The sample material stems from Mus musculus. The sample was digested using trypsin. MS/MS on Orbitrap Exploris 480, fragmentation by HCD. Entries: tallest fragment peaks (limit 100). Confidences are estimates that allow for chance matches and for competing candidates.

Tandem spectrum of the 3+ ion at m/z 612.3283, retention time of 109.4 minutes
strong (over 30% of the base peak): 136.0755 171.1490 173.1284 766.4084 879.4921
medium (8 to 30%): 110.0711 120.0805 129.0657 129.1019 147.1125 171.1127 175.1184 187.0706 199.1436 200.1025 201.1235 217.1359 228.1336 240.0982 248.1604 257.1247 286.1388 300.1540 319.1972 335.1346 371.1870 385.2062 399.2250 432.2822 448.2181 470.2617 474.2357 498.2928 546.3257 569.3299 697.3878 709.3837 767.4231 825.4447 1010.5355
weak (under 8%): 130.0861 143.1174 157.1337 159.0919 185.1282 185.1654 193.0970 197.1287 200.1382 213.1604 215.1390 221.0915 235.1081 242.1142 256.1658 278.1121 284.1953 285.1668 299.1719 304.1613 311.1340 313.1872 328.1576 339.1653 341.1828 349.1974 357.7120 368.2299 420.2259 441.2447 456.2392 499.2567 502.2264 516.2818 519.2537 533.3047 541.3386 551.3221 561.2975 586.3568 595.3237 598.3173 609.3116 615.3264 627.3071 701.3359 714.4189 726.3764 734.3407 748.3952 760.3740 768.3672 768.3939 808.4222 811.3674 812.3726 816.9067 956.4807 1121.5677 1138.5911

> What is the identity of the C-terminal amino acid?
Lysine, symbol K.

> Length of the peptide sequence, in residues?
Residues: 17.

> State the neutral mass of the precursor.
Neutral mass: 1833.963 Da; formula: (m/z − 1.00728) × 3.

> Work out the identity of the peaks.
y1-H2O+ 129.1019, y1-NH3+ 130.0861, imm Y 136.0755, internal IG-CO 143.1174, y1+ 147.1125, internal LA-CO 157.1337, internal IG 171.1127, a2+ 171.1490, internal LA 185.1282, internal GE 187.0706, internal GY-CO 193.0970, b2+ 199.1436, internal AQ 200.1025, internal NL-CO 200.1382, internal GY 221.0915, internal NL 228.1336, y2+ 248.1604, b3+ 256.1658, internal QQ 257.1247, internal YN 278.1121, internal VGE 286.1388, internal NLA 299.1719, internal GEL 300.1540, internal LAQ 313.1872, y3+ 319.1972, internal GYN 335.1346, b4+ 385.2062, internal VGEL 399.2250, y4+ 432.2822, internal LAQQ 441.2447, internal IGYN 448.2181, b5+ 498.2928, y5+ 546.3257, b6-H2O+ 551.3221, b6+ 569.3299, b7+ 697.3878, y6+ 709.3837, y7-H2O+ 748.3952, y7+ 766.4084, b8-NH3+ 808.4222, b8+ 825.4447, y8+ 879.4921, b9+ 956.4807, y9+ 1010.5355, y10-NH3+ 1121.5677, y10+ 1138.5911

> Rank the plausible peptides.
- VVGELAQQMIGYNLATK (firm)

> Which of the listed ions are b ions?
b2, b3, b4, b5, b6, b7, b8 and b9.

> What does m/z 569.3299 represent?
m/z 569.3299 is identified as b6+, representing the first 6 residues (VVGELA), charge 1+.